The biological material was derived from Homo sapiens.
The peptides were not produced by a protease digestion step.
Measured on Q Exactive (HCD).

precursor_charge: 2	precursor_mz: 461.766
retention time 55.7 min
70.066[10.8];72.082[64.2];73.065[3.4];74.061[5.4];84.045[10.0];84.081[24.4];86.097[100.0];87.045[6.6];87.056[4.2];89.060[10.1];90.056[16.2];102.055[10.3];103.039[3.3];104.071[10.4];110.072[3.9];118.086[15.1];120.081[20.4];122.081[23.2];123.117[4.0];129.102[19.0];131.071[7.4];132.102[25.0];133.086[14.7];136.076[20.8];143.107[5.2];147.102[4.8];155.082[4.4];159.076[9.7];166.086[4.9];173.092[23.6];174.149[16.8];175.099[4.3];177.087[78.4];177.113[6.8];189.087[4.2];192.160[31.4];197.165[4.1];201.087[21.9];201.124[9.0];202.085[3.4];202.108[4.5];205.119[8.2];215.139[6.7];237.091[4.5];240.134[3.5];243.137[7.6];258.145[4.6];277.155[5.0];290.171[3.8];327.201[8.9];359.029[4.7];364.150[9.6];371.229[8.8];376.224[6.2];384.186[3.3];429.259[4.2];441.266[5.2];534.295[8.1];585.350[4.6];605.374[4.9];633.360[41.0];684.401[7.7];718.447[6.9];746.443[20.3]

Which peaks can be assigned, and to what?
72.08 immonium V; 84.05 immonium E-H2O; 84.08 immonium K-NH3; 86.10 immonium L/I; 90.06 y1; 102.06 immonium E; 136.08 immonium Y; 159.08 y2-H2O; 177.09 y2; 201.12 internal IS; 240.13 b2-H2O; 258.15 b2; 277.16 internal IY; 290.17 y3; 371.23 b3; 376.22 internal IYV; 534.30 b4; 633.36 b5; 718.45 a6; 746.44 b6

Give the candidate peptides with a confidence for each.
KEIYVISA (prob. 99%)

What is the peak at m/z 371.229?
m/z 371.229 is assigned as b3, that is, the first 3 residues (KEI), charge 1+.